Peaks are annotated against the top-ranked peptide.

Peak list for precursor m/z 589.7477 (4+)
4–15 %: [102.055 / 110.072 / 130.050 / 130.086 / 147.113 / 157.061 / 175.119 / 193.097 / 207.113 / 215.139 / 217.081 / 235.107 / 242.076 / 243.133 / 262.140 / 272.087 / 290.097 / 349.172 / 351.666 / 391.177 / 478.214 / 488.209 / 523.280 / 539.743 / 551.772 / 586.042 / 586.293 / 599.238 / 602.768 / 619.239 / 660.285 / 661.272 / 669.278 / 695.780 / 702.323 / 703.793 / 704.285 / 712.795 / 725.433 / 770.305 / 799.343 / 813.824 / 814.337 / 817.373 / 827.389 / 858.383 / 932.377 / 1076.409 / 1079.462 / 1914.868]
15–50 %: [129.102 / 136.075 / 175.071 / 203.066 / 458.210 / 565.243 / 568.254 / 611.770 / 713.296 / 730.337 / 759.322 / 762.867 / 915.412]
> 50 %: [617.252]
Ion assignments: {"147.113": "y1 +K", "262.140": "y2 +D", "349.172": "y3 +S", "478.214": "y4 +E", "565.243": "y5 +S", "759.322": "y7 +GH", "858.383": "y8 +V", "915.412": "y9 +G", "458.210": "y9++", "539.743": "y10++ +Y", "568.254": "y11++ +G", "611.770": "y12++ +S", "669.278": "y13++ +D", "712.795": "y14++ +S", "770.305": "y15++ +D", "813.824": "y16++ +S", "488.209": "b4", "617.252": "b5 +E", "730.337": "b6 +L", "817.373": "b7 +S", "932.377": "b8 +D", "799.343": "b15++", "129.102": "y1-H2O", "130.086": "y1-NH3", "602.768": "y12-H2O++", "660.285": "y13-H2O++", "703.793": "y14-H2O++", "704.285": "y14-NH3++", "599.238": "b5-H2O", "713.296": "b6-NH3", "102.055": "a1", "175.071": "internal DS-CO", "203.066": "internal DS", "215.139": "internal EL-CO", "217.081": "internal SE", "243.133": "internal EL", "272.087": "internal SDS-H2O", "290.097": "internal SDS", "110.072": "immonium H", "136.075": "immonium Y"}
Best candidate: ERDSELSDSDSGYGVGHSESDK
Reliability: 99%
Elemental formula: C93H142N28O44 | Calculated monoisotopic mass: 2354.9735 Da | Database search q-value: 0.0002 | Measured neutral mass: 2354.962 Da | Order taken from the database: E1-S4, G16-H17

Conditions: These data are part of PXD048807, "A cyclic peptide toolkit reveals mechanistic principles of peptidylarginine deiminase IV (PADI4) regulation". Sample from Mus musculus. Sample details: strain: E14 mouse embryonic stem cells; material: cell lysate; genotype: stable expression of human PADI4; extract: cyclic peptide pull-down. The digesting enzyme was trypsin. Tandem mass spectra were obtained on Q Exactive by means of HCD fragmentation.